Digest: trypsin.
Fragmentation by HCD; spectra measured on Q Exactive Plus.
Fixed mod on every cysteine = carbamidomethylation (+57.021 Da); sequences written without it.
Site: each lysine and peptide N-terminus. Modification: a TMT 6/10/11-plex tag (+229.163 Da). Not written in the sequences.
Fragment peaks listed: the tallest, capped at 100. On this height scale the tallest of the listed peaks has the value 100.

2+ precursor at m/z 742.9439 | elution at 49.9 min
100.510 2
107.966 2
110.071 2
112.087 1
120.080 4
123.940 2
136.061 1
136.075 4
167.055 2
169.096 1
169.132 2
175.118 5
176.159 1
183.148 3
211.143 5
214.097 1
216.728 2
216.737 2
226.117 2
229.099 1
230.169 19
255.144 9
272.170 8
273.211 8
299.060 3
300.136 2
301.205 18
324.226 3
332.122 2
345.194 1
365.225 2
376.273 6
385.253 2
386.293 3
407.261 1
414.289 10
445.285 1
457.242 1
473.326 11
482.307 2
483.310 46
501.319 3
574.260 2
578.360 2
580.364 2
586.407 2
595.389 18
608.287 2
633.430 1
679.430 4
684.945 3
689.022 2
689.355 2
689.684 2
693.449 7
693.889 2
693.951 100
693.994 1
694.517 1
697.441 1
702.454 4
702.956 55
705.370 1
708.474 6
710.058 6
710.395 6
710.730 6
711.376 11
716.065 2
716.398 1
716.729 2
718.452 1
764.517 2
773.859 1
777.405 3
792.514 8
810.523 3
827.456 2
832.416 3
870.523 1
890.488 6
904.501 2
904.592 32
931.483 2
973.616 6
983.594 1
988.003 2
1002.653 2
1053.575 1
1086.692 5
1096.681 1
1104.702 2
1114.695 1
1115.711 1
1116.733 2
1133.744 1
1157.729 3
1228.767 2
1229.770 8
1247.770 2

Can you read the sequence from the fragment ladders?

Neutral precursor mass: 1483.873 Da, from m/z 742.9439 at charge 2+.

From a start of water plus a proton (19.018), the y ions read from the C-terminal end:
y1 175.118: +156.100 = R
y2 272.170: +97.052 = P
y3 385.253: +113.083 = L/I
y5 595.389: +210.136 = a gap consistent with L/I + P
y6 708.474: +113.085 = L/I
y8 904.592: +196.118 = a gap consistent with P + V
From the end of the y ladder to the whole peptide (MH+): 580.29 = a gap, left open

The b-ion series, read from the N-terminus, with a start of 1.007 (one proton):
b1 301.205: +300.198 = A with the terminal +229.16
b2 414.289: +113.084 = L/I
b ion 777.405: +363.116 = a gap, left open
b ion 890.488: +113.083 = L/I

Between the cleavages of b 414.289 and y 904.592, by the precursor mass: 167.01 = S(+79.97)

Putting the steps together: ALS[Phospho]<196.118>L<210.136>LPR. This is not a full sequence. L is written for L/I.

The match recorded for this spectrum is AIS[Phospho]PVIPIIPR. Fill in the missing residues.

The gap of 196.118 is PV, calculated 196.121.
The gap of 210.136 is PI, calculated 210.137.
Total: 1483.873 Da calculated, 1483.873 Da from the precursor.

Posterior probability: 0.99
Ions assigned:
693.951  parent-H3PO4²⁺
483.310  b3-H3PO4
904.592  y8
230.169  intact tag
301.205  b1
595.389  y5
414.289  b2
255.144  y2-NH3
273.211  a1
792.514  b6-H3PO4
272.170  y2
708.474  y6
890.488  b6
973.616  y9-H3PO4
1086.692  y10-H3PO4
175.118  y1
211.143  internal IP
679.430  b5-H3PO4
183.148  internal IP-CO
324.226  internal IPI
386.293  a2
777.405  b5
578.360  y5-NH3
385.253  y3
1002.653  b8-H3PO4
580.364  b4-H3PO4
112.087  imm. R-NH3
1053.575  y9-H2O
407.261  internal PVIP
633.430  internal PVIPII